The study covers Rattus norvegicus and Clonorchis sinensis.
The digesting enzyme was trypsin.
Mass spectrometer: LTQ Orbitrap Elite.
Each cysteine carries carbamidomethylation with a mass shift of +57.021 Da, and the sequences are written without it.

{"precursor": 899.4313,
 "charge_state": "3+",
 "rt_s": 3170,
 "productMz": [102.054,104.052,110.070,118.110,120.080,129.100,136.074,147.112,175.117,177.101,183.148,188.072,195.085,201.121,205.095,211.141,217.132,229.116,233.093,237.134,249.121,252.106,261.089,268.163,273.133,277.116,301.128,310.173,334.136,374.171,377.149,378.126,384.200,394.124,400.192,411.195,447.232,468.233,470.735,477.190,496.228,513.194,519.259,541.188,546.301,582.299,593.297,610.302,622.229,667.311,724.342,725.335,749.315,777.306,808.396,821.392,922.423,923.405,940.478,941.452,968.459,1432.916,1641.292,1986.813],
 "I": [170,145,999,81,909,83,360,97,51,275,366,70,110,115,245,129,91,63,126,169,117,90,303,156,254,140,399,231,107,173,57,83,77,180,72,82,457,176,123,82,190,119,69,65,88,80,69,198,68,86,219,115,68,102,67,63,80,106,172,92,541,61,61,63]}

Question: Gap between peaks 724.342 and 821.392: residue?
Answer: Gap of 97.050 observed, consistent with residue mass 97.053 for proline (P).

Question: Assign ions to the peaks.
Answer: [(147.112, "y(1) +K"), (310.173, "y(2) +Y"), (447.232, "y(3) +H"), (546.301, "y(4) +V"), (808.396, "y(6) +DF"), (261.089, "b(2) +ME"), (374.171, "b(3) +L"), (610.302, "b(5) +VH"), (667.311, "b(6) +G"), (724.342, "b(7) +G"), (821.392, "b(8) +P"), (411.195, "b(8)++"), (968.459, "b(9) +F"), (129.100, "y(1)-H2O"), (233.093, "a(2)"), (582.299, "a(5)"), (177.101, "int GF-CO"), (183.148, "int PI-CO"), (195.085, "int HG"), (201.121, "int EV-CO"), (205.095, "int GF"), (211.141, "int PI"), (229.116, "int EV"), (237.134, "int VH"), (249.121, "int FE-CO"), (252.106, "int HGG"), (268.163, "int PIG"), (273.133, "int HY-CO"), (277.116, "int FE"), (301.128, "int HY"), (334.136, "int GFE"), (378.126, "int DDF"), (384.200, "int FVH"), (394.124, "int YDD"), (400.192, "int VHY"), (541.188, "int YDDF"), (102.054, "Imm-E"), (104.052, "Imm-M"), (110.070, "Imm-H"), (120.080, "Imm-F"), (136.074, "Imm-Y")]

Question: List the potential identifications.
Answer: {"MELVHGGPFPIGFEVYDDFVHYK": "high"}

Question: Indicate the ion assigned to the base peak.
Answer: Ion: Imm-H. m/z: 110.070. Corresponds to the immonium ion of histidine.

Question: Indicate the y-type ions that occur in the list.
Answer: y1, y2, y3, y4 and y6.

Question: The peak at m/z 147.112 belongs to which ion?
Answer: That peak, m/z 147.112, is y(1): the last residue (K), charge 1+.